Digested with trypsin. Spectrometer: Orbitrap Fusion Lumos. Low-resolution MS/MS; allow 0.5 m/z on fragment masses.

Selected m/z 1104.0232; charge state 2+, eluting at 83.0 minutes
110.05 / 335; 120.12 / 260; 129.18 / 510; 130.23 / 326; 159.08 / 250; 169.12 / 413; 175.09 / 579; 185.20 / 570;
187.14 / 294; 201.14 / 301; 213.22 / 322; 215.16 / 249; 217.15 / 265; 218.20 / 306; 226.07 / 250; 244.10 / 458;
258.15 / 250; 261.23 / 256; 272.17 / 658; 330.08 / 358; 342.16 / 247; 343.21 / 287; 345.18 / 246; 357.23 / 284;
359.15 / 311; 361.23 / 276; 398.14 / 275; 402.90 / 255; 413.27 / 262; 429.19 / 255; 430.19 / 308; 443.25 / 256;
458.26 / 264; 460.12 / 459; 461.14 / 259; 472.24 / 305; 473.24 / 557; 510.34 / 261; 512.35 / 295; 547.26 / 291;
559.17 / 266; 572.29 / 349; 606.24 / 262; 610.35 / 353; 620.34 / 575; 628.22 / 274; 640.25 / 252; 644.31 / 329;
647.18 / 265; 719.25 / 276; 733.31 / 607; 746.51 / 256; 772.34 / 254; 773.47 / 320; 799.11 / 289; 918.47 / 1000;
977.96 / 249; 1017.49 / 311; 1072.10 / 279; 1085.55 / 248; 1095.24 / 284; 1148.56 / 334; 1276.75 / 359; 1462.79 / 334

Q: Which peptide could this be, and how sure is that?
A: VSTDQDVGEQMVGQLFSNPR [0.98]

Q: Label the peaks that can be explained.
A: 120.12: imm F | 159.08: a2+ | 169.12: b2-H2O+ | 175.09: y1+ | 187.14: b2+ | 272.17: y2+ | 473.24: y4+ | 620.34: y5+ | 628.22: b6-H2O+ | 733.31: y6+ | 772.34: y14-H2O++ | 918.47: y8+ | 1017.49: y9+ | 1095.24: prec-H2O++ | 1148.56: y10+ | 1276.75: y11+ | 1462.79: y13+

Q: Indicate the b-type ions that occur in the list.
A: b2.